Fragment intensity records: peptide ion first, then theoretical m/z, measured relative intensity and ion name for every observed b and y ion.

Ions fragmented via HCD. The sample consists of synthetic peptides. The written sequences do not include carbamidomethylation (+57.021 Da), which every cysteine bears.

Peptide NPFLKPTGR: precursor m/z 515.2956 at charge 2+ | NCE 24
359.171:40 "b3",409.748:80 "y7^2"
430.241:80 "y4",458.274:100 "y8^2"
472.255:40 "b4",558.336:60 "y5"
671.420:60 "y6",818.488:40 "y7"

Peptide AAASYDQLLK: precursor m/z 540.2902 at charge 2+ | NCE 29
143.081:90 "b2",147.113:15 "y1"
214.119:18 "b3",260.197:9 "y2"
301.151:6 "b4",373.281:8 "y3"
390.219:6 "y6^2",433.735:5 "y7^2"
469.253:4 "y8^2",501.340:11 "y4"
616.366:31 "y5",779.430:51 "y6"
866.462:88 "y7",937.499:100 "y8"
1008.536:8 "y9"

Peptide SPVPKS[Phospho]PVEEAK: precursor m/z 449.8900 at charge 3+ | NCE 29
147.113:13 "y1",185.092:33 "b2"
218.150:24 "y2",284.160:11 "b3"
336.682:13 "y6^2",347.193:5 "y3"
476.235:19 "y4",509.308:4 "b5"
532.755:100 "y9^2",575.304:7 "y5"
582.289:19 "y10^2",630.815:1 "y11^2"
672.356:35 "y6",839.355:6 "y7"
1064.502:3 "y9"

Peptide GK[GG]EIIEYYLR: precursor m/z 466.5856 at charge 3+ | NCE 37
175.119:51 "y1",215.108:1 "b3^2"
226.137:2 "y3^2",288.203:37 "y2"
300.167:19 "b2",307.668:2 "y4^2"
372.190:13 "y5^2",429.209:61 "b3"
451.266:70 "y3",485.274:11 "y7^2"
542.293:39 "b4",614.330:100 "y4"
655.377:8 "b5",743.372:85 "y5"
784.420:3 "b6",856.456:20 "y6"
969.540:1 "y7",1098.583:1 "y8"

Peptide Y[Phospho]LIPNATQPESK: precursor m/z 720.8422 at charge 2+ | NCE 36
147.113:4 "y1",234.145:28 "y2"
345.177:4 "y6^2",357.121:60 "b2"
363.187:3 "y3",460.240:100 "y4"
470.205:3 "b3",486.243:24 "y9^2"
542.785:2 "y10^2",588.299:7 "y5"
689.346:16 "y6",760.384:20 "y7"
874.427:20 "y8",971.479:99 "y9"
1084.563:2 "y10"

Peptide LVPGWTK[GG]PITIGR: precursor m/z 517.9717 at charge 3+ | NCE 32
175.119:4 "y1",213.160:17 "b2"
223.640:1 "y4^2",232.140:8 "y2"
328.708:18 "y6^2",345.224:11 "y3"
446.272:53 "y4",449.777:7 "y7^2"
500.301:5 "y8^2",559.356:14 "y5"
593.341:7 "y9^2",621.851:3 "y10^2"
656.409:100 "y6",670.378:60 "y11^2"
898.547:10 "y7",999.595:13 "y8"
1185.674:2 "y9",1242.695:3 "y10"

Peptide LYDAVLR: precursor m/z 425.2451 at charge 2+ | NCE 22
175.119:2 "y1",277.155:18 "b2"
288.203:3 "y2",368.703:2 "y6^2"
387.271:5 "y3",392.182:6 "b3"
458.309:14 "y4",463.219:1 "b4"
573.336:100 "y5",736.399:24 "y6"

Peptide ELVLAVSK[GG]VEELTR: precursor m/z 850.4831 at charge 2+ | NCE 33
175.119:8 "y1",243.134:59 "b2"
276.167:7 "y2",342.202:44 "b3"
389.251:9 "y3",455.286:11 "b4"
494.775:2 "y7^2",518.293:13 "y4"
526.324:16 "b5",527.319:2 "b9^2"
538.291:9 "y8^2",587.825:6 "y9^2"
623.344:6 "y10^2",625.392:4 "b6"
647.336:21 "y5",679.886:5 "y11^2"
712.424:2 "b7",729.420:4 "y12^2"
746.404:28 "y6",954.562:1 "b8"
988.542:22 "y7",1075.574:100 "y8"
1174.643:67 "y9",1245.680:77 "y10"
1358.764:40 "y11",1457.832:6 "y12"

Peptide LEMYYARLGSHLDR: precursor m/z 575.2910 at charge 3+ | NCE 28
175.119:7 "y1",243.134:34 "b2"
374.174:4 "b3",512.786:6 "y9^2"
594.318:23 "y10^2",675.849:39 "y11^2"
741.370:100 "y12^2",805.891:31 "y13^2"

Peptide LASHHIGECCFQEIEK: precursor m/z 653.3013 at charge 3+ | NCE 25
147.113:6 "y1",185.128:19 "b2"
276.155:9 "y2",389.239:9 "y3"
409.219:5 "b4",423.217:23 "b8^2"
477.223:7 "y7^2",518.282:9 "y4"
546.278:9 "b5",557.239:20 "y8^2"
583.247:20 "b10^2",646.341:20 "y5"
720.811:7 "b12^2",775.342:7 "y12^2"
785.332:27 "b13^2",841.874:7 "b14^2"
843.872:14 "y13^2",887.388:100 "y14^2"
922.906:51 "y15^2",953.440:10 "y7"

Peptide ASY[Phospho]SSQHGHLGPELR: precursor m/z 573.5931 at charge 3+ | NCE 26
159.076:25 "b2",175.119:8 "y1"
288.203:29 "y2",402.106:6 "b3"
439.746:7 "y8^2",508.275:21 "y9^2"
514.298:7 "y4",518.188:37 "b9^2"
571.320:40 "y5",574.730:17 "b10^2"
603.240:18 "b11^2",615.821:39 "y11^2"
659.337:54 "y12^2",684.404:28 "y6"
716.288:31 "b13^2",780.851:100 "y13^2"
824.367:42 "y14^2",878.484:6 "y8"